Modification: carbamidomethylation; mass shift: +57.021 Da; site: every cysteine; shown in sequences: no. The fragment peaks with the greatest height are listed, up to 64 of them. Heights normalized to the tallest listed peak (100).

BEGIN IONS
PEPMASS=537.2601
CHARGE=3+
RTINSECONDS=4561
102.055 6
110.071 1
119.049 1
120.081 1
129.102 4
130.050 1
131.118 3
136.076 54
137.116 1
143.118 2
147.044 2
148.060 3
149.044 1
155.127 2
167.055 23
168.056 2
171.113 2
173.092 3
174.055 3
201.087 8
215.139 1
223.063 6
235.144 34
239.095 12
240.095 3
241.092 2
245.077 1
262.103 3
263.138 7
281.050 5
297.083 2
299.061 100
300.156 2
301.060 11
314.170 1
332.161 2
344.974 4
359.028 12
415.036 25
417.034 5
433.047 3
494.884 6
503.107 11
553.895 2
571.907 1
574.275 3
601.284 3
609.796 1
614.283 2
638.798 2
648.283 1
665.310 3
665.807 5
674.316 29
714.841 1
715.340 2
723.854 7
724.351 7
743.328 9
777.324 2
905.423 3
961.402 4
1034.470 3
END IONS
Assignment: YVAEIEKEKEENE (confidence 99%)
Modified residues: none; Molecular formula: C69H108N16O28; From protein: Proteasome subunit alpha type-7 (PSMA7, O14818); Order not shown by the fragments: K9-E11
Annotated peaks: imm E = 102.055, y1-H2O = 130.050, imm Y = 136.076, y1 = 148.060, a2 = 235.144, y2-NH3 = 245.077, y2 = 262.103, b2 = 263.138, int(VAE) = 300.156, int(AEI) = 314.170, y9²⁺ = 574.275, y10²⁺ = 638.798, y5 = 648.283, y11-H2O²⁺ = 665.310, y11-NH3²⁺ = 665.807, y11²⁺ = 674.316, y12-H2O²⁺ = 714.841, y12-NH3²⁺ = 715.340, y12²⁺ = 723.854, y12²⁺ M+1 = 724.351, y6 = 777.324, y7 = 905.423, y8 = 1034.470

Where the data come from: Species sampled: Homo sapiens. Conditions of this sample: material: prostate tissue (FFPE); method: Super-SILAC spike-in, Q Exactive; extract: whole cell protein extract, FASP, SAX fractionated. Fragmentation = HCD.